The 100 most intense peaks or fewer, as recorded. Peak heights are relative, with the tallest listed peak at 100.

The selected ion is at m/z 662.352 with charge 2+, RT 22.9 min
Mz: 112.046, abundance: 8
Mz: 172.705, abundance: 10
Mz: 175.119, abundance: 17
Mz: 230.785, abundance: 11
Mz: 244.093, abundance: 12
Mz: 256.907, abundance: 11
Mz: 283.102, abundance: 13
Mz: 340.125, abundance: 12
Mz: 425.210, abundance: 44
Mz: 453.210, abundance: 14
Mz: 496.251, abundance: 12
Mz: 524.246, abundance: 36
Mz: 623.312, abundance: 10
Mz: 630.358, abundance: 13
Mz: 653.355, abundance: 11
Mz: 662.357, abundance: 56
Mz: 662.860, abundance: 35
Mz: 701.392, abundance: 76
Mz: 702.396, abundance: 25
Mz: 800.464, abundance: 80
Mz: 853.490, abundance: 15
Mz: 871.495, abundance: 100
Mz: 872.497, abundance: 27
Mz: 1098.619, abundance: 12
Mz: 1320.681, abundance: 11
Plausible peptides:
* GGE[-18.0106]GGIAVANEVIR: strong
Mods: dehydration on E3
Formula: C56H94N18O19
Intensity explained: 86%
Bond coverage: 8 of 13
Order taken from the database: G1-E3, N10-I13
Peak annotations:
- y1+, 175.119
- y5+, 630.358
- y6+, 701.392
- y7+, 800.464
- y8+, 871.495
- y11+, 1098.619
- b4+, 283.102
- b5+, 340.125
- b6+, 453.210
- b7+, 524.246
- b8+, 623.312
- y8-H2O+, 853.490
- a7+, 496.251
- prec-H2O++, 653.355
- prec++, 662.357
- int(NE), 244.093
- prec++ 13C, 662.860
- y6+ 13C, 702.396
- y8+ 13C, 872.497

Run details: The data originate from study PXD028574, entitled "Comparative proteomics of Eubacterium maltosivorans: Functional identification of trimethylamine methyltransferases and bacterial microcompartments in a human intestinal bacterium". In terms of species, the sample is from Eubacterium maltosivorans. Sample details: material: cells; medium: basal medium with 2.5 g/L peptone and 2.5 g/L yeast extract; treatment: betaine; dose: 20 mM; time: late exponential phase. The protease used was trypsin. MS instrument: Orbitrap Exploris 480 | fragmentation: HCD.